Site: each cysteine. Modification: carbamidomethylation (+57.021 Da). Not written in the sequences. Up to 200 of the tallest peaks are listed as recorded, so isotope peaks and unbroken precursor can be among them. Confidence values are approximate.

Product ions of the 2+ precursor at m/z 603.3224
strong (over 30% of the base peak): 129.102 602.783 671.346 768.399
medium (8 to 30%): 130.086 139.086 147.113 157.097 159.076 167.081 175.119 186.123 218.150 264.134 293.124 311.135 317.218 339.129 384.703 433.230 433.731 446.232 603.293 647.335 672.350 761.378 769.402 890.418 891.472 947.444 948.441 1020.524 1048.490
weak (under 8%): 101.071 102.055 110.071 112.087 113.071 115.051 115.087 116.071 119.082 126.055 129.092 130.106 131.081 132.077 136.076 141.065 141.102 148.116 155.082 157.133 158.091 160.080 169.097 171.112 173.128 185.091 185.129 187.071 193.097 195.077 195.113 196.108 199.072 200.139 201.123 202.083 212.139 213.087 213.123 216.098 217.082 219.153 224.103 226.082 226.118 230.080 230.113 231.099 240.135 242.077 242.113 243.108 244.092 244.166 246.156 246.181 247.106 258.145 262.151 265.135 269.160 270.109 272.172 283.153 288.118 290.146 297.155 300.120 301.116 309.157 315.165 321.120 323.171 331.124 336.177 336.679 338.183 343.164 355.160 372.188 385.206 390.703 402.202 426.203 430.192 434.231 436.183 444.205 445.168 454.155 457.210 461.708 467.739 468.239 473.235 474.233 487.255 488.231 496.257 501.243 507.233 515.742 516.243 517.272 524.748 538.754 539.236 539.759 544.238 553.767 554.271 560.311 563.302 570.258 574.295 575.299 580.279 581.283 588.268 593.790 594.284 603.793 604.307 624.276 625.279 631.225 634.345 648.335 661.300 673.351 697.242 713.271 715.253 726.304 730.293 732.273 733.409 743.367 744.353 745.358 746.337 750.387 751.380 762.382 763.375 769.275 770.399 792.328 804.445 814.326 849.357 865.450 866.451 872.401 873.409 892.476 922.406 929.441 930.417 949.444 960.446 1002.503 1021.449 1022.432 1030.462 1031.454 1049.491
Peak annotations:
- 102.055: Imm-E
- 129.102: y1-H2O
- 130.086: y1-NH3
- 130.106: y1-H2O 13C
- 147.113: y1
- 148.116: y1 13C
- 169.097: b2-NH3
- 186.123: b2
- 246.181: y2
- 297.155: b3-H2O
- 309.157: y6-NH3(2+)
- 315.165: b3
- 402.202: b4
- 473.235: b5
- 563.302: y5
- 634.345: y6
- 733.409: y7
- 804.445: y8
- 891.472: y9
- 892.476: y9 13C
- 1002.503: y10-H2O
- 1020.524: y10
Rank 1: GKESAVASTEVK (confidence 90%)
Chemical formula: C50H88N14O20
Monoisotopic mass: 1204.6299 Da
Precursor error: +0.3 ppm
Cleavages seen: 8 of 11
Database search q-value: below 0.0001
Organism: Homo sapiens
Precursor neutral mass: 1204.630 Da
Order not shown by the fragments: G1-K2, S8-E10

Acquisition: The sample was sourced from Homo sapiens. Sample details: strain: VCaP; material: prostate cancer cell line. Protease used: trypsin. MS/MS on Q Exactive Plus, fragmentation by HCD.